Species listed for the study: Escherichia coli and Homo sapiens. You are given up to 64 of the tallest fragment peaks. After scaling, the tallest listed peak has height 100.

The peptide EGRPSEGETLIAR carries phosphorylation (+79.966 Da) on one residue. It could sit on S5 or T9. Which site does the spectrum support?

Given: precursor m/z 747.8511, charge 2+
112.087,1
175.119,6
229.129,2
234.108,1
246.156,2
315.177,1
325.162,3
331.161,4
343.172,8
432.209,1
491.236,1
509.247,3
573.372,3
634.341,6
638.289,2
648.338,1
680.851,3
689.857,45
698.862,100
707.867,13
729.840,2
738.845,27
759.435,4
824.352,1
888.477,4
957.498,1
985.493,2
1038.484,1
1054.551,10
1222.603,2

Supporting ion data: y5 at 573.372, y7 at 759.435 and y8 at 888.477. Fit: S5, not T9. The answer is S5, corresponding to EGRPS[Phospho]EGETLIAR.

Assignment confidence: 0.99
Peak assignments: imm R-NH3 = 112.09; y1 = 175.12; y2-NH3 = 229.13; y2 = 246.16; a3 = 315.18; b3-H2O = 325.16; b3 = 343.17; b5-H3PO4 = 509.25; y5 = 573.37; y12-H3PO4^2+ = 634.34; b6-H3PO4 = 638.29; prec-H3PO4^2+ = 698.86; prec-H2O^2+ = 738.85; y7 = 759.44; b8-H3PO4 = 824.35; y8 = 888.48; y9-H3PO4 = 957.50; b10-H3PO4 = 1038.48; y10-H3PO4 = 1054.55; b12-H3PO4 = 1222.60